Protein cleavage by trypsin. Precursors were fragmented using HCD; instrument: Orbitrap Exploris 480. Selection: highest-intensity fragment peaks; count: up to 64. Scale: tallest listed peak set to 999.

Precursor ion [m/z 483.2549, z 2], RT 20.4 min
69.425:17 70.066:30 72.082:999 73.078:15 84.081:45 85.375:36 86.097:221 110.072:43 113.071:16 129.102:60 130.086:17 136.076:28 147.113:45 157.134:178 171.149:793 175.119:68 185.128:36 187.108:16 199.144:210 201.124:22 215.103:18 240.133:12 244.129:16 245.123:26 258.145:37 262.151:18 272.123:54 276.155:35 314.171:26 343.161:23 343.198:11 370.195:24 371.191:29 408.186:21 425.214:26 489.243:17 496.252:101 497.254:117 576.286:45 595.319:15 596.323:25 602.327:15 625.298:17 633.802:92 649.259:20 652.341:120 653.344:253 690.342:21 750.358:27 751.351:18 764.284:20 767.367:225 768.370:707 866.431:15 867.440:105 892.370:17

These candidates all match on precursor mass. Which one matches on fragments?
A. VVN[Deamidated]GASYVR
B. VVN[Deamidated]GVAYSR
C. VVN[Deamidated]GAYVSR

Candidate B. The b and y ion matches total 8 for A, 11 for B and 9 for C.

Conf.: almost certain, 99%
Peaks accounted for: [(175.119, "y1"), (262.151, "y2"), (425.214, "y3"), (496.252, "y4"), (595.319, "y5"), (652.341, "y6"), (767.367, "y7"), (866.431, "y8"), (199.144, "b2"), (314.171, "b3"), (371.191, "b4"), (245.123, "y2-NH3"), (408.186, "y3-NH3"), (171.149, "a2"), (343.198, "a4"), (187.108, "VN[Deamidated]-CO internal"), (215.103, "VN[Deamidated] internal"), (272.123, "VN[Deamidated]G internal"), (343.161, "N[Deamidated]GVA internal"), (72.082, "imm V"), (136.076, "imm Y")]